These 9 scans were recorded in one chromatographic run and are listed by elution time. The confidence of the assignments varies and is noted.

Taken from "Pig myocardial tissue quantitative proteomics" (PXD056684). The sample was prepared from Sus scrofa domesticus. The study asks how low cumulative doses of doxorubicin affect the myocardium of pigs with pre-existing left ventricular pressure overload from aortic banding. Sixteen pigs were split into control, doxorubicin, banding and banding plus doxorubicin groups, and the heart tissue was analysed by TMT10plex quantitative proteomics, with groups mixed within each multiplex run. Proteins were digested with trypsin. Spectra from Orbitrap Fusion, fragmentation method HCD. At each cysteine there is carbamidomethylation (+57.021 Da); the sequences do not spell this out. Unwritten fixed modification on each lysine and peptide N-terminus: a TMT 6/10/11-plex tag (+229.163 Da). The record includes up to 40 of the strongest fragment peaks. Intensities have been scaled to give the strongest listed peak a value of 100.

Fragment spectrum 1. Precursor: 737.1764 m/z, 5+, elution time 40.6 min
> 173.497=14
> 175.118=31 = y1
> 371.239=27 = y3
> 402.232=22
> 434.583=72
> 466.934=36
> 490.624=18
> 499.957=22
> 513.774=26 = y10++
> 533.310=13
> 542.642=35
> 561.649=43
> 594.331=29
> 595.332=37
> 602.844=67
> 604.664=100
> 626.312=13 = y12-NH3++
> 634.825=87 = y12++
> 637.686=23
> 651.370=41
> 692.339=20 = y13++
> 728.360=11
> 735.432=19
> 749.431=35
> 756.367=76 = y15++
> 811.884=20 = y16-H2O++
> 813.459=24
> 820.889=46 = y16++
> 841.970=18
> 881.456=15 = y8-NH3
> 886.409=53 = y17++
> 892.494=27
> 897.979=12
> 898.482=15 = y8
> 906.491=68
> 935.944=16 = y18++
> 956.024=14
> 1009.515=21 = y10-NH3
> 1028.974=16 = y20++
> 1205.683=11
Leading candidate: GRRP(+15.99)QYSNPPVQGEVMEGADNQGAGEQGRPVR
Confidence: 30%
Other possibilities: GRRPQYSNP(+15.99)PVQGEVMEGADNQGAGEQGRPVR (confidence 30%); GRRPQYSNPP(+15.99)VQGEVMEGADNQGAGEQGRPVR (confidence 30%)
Localization is not certain.

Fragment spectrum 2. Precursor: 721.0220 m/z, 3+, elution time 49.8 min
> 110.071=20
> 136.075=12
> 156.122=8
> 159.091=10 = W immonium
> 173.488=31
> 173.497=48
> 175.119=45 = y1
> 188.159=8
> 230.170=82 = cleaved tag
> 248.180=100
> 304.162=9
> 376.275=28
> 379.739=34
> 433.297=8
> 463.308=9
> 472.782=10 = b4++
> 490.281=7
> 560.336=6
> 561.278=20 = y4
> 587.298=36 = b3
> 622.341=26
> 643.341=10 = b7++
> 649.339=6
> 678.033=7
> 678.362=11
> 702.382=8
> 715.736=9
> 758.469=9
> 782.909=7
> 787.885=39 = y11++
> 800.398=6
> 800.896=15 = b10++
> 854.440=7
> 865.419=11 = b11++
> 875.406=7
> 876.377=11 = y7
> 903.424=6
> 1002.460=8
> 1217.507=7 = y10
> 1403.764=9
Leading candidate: NQN(+0.98)KPEDEADEWAR
Confidence: 65%
Other possibilities: another sequence or form (confidence 35%)

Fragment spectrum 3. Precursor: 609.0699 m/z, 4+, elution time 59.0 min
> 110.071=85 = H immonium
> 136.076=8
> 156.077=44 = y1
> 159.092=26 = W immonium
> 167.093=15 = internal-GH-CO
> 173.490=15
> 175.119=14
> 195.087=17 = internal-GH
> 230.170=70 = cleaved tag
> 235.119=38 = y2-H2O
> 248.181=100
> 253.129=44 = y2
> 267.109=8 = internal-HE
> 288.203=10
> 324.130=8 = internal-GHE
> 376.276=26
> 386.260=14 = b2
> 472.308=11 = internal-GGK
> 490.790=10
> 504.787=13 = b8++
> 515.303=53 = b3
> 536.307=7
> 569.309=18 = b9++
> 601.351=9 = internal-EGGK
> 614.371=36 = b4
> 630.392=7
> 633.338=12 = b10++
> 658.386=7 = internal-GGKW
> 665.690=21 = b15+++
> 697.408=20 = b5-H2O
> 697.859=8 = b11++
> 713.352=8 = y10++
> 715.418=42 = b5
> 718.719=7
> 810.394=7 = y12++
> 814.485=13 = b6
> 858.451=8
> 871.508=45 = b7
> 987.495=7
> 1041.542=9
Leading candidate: GVEVTVGHEQEEGGKWPH
Confidence: 99%
Error: +0.6 ppm | Intensity explained: 75% | Bond coverage: 13 of 17 | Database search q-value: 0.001 | Cleavage: one end was not made by the enzyme

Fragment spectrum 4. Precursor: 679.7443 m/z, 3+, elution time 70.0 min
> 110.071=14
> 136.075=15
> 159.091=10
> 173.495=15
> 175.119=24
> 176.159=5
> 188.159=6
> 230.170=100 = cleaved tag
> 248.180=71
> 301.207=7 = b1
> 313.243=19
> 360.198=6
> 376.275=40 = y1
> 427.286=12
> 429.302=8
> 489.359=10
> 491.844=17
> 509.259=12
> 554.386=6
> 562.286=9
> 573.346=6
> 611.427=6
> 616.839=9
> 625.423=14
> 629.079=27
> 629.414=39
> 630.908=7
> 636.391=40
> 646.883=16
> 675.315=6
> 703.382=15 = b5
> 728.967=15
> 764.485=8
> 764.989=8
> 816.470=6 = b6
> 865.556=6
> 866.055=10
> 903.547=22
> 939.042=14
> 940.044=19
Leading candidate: ALSSDIVEEQKK with an M+3 precursor
Confidence: 60%
Other possibilities: another sequence or form (confidence 40%)

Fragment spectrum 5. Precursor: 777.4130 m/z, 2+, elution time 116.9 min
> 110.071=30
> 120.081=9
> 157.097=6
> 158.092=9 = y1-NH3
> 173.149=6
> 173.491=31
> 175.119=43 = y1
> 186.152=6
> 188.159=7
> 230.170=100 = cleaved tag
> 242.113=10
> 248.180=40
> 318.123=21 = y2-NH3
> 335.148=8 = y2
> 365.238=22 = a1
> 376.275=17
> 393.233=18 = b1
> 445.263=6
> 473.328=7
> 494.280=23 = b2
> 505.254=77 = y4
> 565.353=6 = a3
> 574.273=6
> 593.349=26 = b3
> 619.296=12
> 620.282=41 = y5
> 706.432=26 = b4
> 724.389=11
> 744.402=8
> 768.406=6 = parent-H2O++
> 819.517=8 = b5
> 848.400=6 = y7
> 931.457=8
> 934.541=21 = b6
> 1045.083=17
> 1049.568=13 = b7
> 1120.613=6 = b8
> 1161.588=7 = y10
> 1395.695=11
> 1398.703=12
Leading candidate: YTVILDN(+0.98)AVCR
Confidence: 99%
Error: -0.5 ppm | Intensity explained: 65% | Bond coverage: 10 of 10 | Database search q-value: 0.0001

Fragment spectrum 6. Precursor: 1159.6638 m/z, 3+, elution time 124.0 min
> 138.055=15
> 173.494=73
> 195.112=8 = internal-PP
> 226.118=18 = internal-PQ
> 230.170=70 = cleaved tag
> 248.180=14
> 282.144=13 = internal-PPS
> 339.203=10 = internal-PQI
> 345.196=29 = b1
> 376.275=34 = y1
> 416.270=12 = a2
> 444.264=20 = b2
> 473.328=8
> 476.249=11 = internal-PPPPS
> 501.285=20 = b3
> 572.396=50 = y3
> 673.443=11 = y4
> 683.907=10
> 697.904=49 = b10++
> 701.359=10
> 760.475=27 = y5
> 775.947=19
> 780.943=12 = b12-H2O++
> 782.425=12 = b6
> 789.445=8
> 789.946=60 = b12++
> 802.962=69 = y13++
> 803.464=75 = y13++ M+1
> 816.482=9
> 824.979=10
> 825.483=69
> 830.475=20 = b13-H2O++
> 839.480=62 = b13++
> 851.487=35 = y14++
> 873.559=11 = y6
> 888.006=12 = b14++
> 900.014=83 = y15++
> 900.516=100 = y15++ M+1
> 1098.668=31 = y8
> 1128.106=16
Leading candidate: DVGPPSPASKPSVPPPPSPQPQISTPVK with an M+1 precursor
Confidence: 99%
Intensity explained: 79% | Bond coverage: 15 of 27 | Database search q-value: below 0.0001

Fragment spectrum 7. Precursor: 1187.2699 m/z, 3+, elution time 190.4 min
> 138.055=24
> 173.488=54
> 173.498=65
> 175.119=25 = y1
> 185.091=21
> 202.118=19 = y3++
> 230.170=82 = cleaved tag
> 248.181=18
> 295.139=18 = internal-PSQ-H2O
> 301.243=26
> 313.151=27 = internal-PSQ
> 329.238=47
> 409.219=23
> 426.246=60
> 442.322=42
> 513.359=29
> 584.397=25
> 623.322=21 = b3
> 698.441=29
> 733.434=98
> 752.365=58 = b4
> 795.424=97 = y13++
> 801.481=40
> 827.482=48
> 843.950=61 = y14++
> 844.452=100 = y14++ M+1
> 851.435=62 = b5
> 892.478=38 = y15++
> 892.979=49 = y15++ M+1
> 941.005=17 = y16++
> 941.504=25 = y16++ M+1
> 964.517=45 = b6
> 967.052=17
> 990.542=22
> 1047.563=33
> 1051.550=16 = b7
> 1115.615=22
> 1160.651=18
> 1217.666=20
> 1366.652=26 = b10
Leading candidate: YTEEVLSAEDPSQPPPPPLQHFLEQPVER with an M+1 precursor
Confidence: 90%
Intensity explained: 50% | Bond coverage: 12 of 28 | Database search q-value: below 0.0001

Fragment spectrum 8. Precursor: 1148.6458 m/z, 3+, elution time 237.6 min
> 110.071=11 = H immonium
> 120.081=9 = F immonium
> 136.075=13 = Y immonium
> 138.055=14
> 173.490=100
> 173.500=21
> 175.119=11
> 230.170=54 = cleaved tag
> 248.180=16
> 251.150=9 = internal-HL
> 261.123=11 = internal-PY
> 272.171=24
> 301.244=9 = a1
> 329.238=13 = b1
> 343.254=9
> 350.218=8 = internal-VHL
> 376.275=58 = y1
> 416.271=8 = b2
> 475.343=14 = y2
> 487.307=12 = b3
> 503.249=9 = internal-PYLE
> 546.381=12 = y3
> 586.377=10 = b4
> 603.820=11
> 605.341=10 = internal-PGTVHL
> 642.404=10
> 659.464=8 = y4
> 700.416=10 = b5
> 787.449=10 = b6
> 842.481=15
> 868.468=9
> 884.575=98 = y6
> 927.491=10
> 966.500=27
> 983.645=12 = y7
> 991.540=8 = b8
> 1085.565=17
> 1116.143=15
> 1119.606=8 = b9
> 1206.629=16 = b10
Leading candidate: VSAVNSFGQSPYLEFPGTVHLVPQLAVK with an M+1 precursor
Confidence: 99%
Intensity explained: 59% | Bond coverage: 15 of 27 | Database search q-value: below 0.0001

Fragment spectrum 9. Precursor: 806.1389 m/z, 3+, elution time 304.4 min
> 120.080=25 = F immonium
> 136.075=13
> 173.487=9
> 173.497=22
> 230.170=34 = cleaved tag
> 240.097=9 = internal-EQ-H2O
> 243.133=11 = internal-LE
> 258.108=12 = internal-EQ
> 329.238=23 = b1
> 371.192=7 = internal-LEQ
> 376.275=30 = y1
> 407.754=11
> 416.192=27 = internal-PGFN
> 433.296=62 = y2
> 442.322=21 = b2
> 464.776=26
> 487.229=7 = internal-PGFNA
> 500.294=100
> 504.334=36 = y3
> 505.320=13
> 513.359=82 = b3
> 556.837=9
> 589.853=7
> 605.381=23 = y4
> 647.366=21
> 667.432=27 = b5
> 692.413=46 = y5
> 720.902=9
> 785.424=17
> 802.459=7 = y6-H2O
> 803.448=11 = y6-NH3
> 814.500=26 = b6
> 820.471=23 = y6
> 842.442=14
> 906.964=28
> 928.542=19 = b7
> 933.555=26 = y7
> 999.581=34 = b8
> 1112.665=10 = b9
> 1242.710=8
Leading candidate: VIAPGFNALEQILQSTAGK with an M+1 precursor
Confidence: 99%
Intensity explained: 68% | Bond coverage: 15 of 18 | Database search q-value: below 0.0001